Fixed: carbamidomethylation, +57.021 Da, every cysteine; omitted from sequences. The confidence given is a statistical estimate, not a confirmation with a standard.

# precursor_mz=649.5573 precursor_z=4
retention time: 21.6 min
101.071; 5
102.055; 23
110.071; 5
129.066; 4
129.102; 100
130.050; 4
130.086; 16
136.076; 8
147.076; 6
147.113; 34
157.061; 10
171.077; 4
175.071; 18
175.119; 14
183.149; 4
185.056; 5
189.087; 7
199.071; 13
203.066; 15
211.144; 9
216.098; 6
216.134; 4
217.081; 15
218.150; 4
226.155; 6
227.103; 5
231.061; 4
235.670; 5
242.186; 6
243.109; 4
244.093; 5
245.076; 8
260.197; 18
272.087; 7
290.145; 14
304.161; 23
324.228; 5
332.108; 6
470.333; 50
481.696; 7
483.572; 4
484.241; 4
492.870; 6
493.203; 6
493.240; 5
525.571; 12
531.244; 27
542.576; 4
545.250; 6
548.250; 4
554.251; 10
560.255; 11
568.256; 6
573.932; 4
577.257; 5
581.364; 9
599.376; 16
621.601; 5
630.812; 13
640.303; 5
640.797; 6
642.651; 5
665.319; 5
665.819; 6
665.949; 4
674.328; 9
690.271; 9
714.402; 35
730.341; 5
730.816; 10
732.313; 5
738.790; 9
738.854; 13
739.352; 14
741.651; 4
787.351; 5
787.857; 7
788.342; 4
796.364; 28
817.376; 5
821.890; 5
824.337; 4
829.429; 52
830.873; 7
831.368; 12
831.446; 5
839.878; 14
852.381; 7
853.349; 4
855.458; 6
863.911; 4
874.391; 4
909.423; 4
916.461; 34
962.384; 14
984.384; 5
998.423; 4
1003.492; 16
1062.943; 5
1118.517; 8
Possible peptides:
1. KNQNSSKKESESEDSSDDEPLIK via the M+1 peak (highly likely, 90%)
Chemical formula: C104H172N30O47
Calculated monoisotopic mass: 2593.1991 Da
Intensity explained: 71%
Bond coverage: 11 of 22
Neutral mass: 2594.200 Da (M+1 peak)
Stretches of unproven order: K1-E11, P20-L21
Fragment assignments: {"y1-H2O": 129.102, "y7": 829.429, "y4": 470.333, "y6": 714.402, "y1": 147.113, "y8": 916.461, "b14++": 796.364, "b14+++": 531.244, "immonium E": 102.055, "int. SS": 175.071, "y2": 260.197, "y1-NH3": 130.086, "y5": 599.376, "y9": 1003.492, "int. DS": 203.066, "int. ES": 217.081, "b15++": 839.878, "b13++ iso1": 739.352, "int. ES-H2O": 199.071, "b11++": 630.812, "b13++": 738.854, "b15-NH3++": 831.368, "b15+++": 560.255, "int. SS-H2O": 157.061, "b12++": 674.328, "y5-H2O": 581.364, "int. PL": 211.144, "int. ED": 245.076, "y10": 1118.517, "b15-H2O++": 830.873, "int. ES-CO": 189.087, "b14-H2O++ iso1": 787.857, "int. SED": 332.108, "b12-NH3++": 665.819, "y2-H2O": 242.186, "int. SS-CO": 147.076, "b12-H2O++": 665.319, "b13-NH3++": 730.341, "int. PLI": 324.228, "b14-H2O++": 787.351, "y4++": 235.670, "b19++": 1062.943, "y9-H2O++": 493.240, "immonium Q": 101.071, "int. EP": 227.103, "int. DS-H2O": 185.056, "int. SK": 216.134, "int. NQ": 243.109, "b16-H2O++": 874.391, "b18+++": 665.949, "int. PL-CO": 183.149, "int. DD": 231.061, "b18++": 998.423}

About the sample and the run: The specimen is from Homo sapiens. The proteins were cleaved with trypsin. Fragmentation by HCD.